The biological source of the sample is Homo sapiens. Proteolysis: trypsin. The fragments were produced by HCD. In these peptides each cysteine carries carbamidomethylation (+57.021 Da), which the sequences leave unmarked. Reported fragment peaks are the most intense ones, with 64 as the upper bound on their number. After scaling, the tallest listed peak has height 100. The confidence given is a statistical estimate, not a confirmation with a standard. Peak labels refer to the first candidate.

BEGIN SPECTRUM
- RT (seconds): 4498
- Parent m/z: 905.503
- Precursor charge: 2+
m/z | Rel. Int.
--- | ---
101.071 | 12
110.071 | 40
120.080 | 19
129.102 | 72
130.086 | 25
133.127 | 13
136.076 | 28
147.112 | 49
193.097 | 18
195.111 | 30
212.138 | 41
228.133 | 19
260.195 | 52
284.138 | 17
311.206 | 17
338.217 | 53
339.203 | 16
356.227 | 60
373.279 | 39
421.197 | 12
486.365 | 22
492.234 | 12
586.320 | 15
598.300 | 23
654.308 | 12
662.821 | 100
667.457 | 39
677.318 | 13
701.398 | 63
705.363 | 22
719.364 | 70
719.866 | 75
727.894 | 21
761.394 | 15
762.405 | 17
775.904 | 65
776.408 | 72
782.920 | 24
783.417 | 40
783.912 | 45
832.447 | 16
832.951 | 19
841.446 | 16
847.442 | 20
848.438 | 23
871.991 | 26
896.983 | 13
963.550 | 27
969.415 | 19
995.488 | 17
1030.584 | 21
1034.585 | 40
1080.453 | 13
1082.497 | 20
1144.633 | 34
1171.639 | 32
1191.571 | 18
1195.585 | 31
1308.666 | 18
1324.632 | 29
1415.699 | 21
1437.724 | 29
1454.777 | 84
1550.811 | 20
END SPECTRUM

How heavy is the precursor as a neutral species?
In daltons, 1808.991, from (m/z − 1.00728) × 2.

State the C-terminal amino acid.
It is lysine (K).

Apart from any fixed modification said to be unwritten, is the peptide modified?
None.

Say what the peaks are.
- 147.112: y1
- 260.195: y2
- 373.279: y3
- 486.365: y4
- 963.550: y8
- 1034.585: y9
- 1171.639: y10
- 586.320: y10^2+
- 1454.777: y12
- 727.894: y12^2+
- 841.446: y14^2+
- 356.227: b3
- 776.408: b6
- 847.442: b7
- 1195.585: b10
- 598.300: b10^2+
- 1324.632: b11
- 662.821: b11^2+
- 1437.724: b12
- 719.364: b12^2+
- 1550.811: b13
- 775.904: b13^2+
- 832.447: b14^2+
- 129.102: y1-H2O
- 130.086: y1-NH3
- 782.920: y13-H2O^2+
- 783.417: y13-NH3^2+
- 832.951: y14-NH3^2+
- 338.217: b3-H2O
- 339.203: b3-NH3
- 654.308: b11-NH3^2+
- 896.983: parent-NH3^2+
- 228.133: internal VQ
- 284.138: internal PW
- 421.197: internal PWH
- 492.234: internal PWHA
- 101.071: immonium Q
- 110.071: immonium H
- 136.076: immonium Y
- 719.866: b12^2+ isotope
- 783.912: y13-NH3^2+ isotope

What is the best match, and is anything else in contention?
KVQPWHAGQYEILLK (confidence 99%)

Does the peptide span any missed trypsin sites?
Missed cleavage count: 1; located after K1.